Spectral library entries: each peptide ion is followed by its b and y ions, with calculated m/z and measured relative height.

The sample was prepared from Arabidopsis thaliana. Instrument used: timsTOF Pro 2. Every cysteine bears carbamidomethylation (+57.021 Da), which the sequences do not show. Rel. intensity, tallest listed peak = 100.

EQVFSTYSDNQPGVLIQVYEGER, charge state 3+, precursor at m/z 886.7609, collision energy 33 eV
858.931=100 = y15^2
440.712=96 = y7^2
993.500=91 = y8
653.289=73 = y5
680.367=73 = y12^2
591.277=65 = b5
692.325=47 = b6
880.416=47 = y7
490.226=43 = y4
1106.584=40 = y9
752.357=36 = y6
1299.549=33 = b11
1057.447=32 = b9
801.418=24 = y14^2
1359.727=23 = y12
1262.674=14 = y11
855.388=7 = b7

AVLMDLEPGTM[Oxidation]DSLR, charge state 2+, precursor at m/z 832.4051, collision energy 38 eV
284.197=100 = b3
490.262=95 = y4
892.419=92 = y8
738.345=77 = y6
772.391=70 = b7
1134.546=67 = y10
637.297=65 = y5
795.367=63 = y7
1249.573=61 = y11
1380.613=42 = y12
1021.462=41 = y9
530.264=19 = b5

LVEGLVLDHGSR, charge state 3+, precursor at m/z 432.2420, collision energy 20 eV
477.262=100 = y9^2
541.783=74 = y10^2
783.411=72 = y7
591.317=70 = y11^2
571.258=67 = y5
684.342=62 = y6
399.224=42 = b4
456.231=40 = y4
953.516=23 = y9
1082.559=21 = y10

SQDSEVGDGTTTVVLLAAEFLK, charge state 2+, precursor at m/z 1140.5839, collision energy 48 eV
1304.782=100 = y12
646.268=87 = b6
547.199=86 = b5
607.345=79 = y5
875.338=75 = b9
791.466=68 = y7
678.382=65 = y6
1102.687=47 = y10
1462.852=42 = y14
1003.619=30 = y9
1077.433=29 = b11
904.550=8 = y8

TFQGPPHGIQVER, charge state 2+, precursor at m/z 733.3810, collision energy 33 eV
935.506=100 = y8
249.123=88 = b2
701.394=80 = y6
822.389=79 = b8
377.182=75 = b3
1032.558=67 = y9
531.256=65 = b5
765.368=65 = b7
1089.580=64 = y10
644.373=61 = y5
1217.639=52 = y11
531.289=23 = y4

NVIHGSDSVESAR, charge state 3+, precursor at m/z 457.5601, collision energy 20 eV
628.815=100 = y12^2
333.188=90 = y3
462.231=90 = y4
579.281=78 = y11^2
810.374=74 = b8
522.739=67 = y10^2
723.342=61 = b7
327.203=57 = b3
561.299=57 = y5
521.283=51 = b5
907.412=48 = y9

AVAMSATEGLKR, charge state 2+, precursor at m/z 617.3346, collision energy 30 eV
774.447=100 = y7
473.319=99 = y4
703.410=92 = y6
1063.556=82 = y10
861.479=61 = y8
632.307=38 = b7
992.519=18 = y9

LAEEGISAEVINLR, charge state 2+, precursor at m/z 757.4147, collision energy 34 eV
443.214=100 = b4
515.330=92 = y4
901.510=74 = y8
614.398=69 = y5
743.441=52 = y6
314.171=50 = b3
500.235=49 = b5
402.246=47 = y3
771.388=45 = b8
814.478=36 = y7
613.319=35 = b6
1329.701=24 = y12
1112.583=16 = b11
1071.616=8 = y10
1014.594=6 = y9

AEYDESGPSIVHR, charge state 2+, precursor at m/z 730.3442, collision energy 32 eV
752.273=100 = b7
608.220=90 = b5
852.469=86 = y8
411.246=83 = y3
1096.538=71 = y10
1259.601=57 = y11
765.437=54 = y7
708.415=51 = y6
981.511=50 = y9
524.330=38 = y4
479.177=7 = b4